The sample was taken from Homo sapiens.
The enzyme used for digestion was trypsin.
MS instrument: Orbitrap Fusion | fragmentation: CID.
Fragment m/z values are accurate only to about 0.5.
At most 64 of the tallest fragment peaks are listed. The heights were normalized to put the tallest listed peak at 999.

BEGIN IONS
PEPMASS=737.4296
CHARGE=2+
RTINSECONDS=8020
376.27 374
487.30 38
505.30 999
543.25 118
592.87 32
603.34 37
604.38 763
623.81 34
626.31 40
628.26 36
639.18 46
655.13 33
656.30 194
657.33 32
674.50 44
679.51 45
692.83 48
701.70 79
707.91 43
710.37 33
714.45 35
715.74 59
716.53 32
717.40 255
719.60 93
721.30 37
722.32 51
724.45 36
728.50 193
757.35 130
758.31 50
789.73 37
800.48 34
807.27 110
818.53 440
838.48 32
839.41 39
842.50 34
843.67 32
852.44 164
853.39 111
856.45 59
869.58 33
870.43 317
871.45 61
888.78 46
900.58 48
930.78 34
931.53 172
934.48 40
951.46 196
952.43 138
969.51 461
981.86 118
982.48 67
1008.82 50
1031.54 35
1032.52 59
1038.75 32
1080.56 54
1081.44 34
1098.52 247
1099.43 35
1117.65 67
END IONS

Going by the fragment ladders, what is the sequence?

With m/z 737.4296 and charge 2+, the precursor has a neutral mass of 1472.845 Da.

With water plus a proton (19.018) as the starting point, the y ladder from the C-terminus reads:
y1 376.27: +357.25 = K(+229.16)
y2 505.30: +129.03 = E
y3 604.38: +99.08 = V
y4 717.40: +113.02 = L/I
y5 818.53: +101.13 = T
y6 931.53: +113.00 = L/I
y7 1117.65: +186.12 = W
Step from the last y ion to MH+: 356.20 = a stretch of undetermined residues

Reading from the N-terminal end, the b series starts at a proton (1.007):
b 543.25: +542.24 = a stretch of undetermined residues
b 656.30: +113.05 = L/I
b 757.35: +101.05 = T
b 870.43: +113.08 = L/I
b 969.51: +99.08 = V
b 1098.52: +129.01 = E
MH+ less water exceeds the last b ion by 357.32, corresponding to K(+229.16)

From these steps alone: <gap 356.20>WLTLVEK[TMT6plex]. I and L are not distinguished.

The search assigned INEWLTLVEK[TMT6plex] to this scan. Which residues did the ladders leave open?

Gap 356.20 -> INE (356.170)
Calculated mass 1472.844 Da; observed 1472.845 Da.

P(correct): 99%
Fragment ions: {"505.30": "y2", "604.38": "y3", "969.51": "b8", "818.53": "y5", "376.27": "y1", "870.43": "b7", "717.40": "y4", "1098.52": "b9", "951.46": "b8-H2O", "656.30": "b5", "728.50": "precursor-H2O 2+", "931.53": "y6", "852.44": "b7-H2O", "952.43": "b8-H2O 13C", "757.35": "b6", "543.25": "b4", "1117.65": "y7", "871.45": "b7 13C", "1080.56": "b9-H2O", "758.31": "b6 13C", "487.30": "y2-H2O", "1099.43": "b9 13C", "623.81": "y8 2+", "800.48": "y5-H2O", "657.33": "b5 13C"}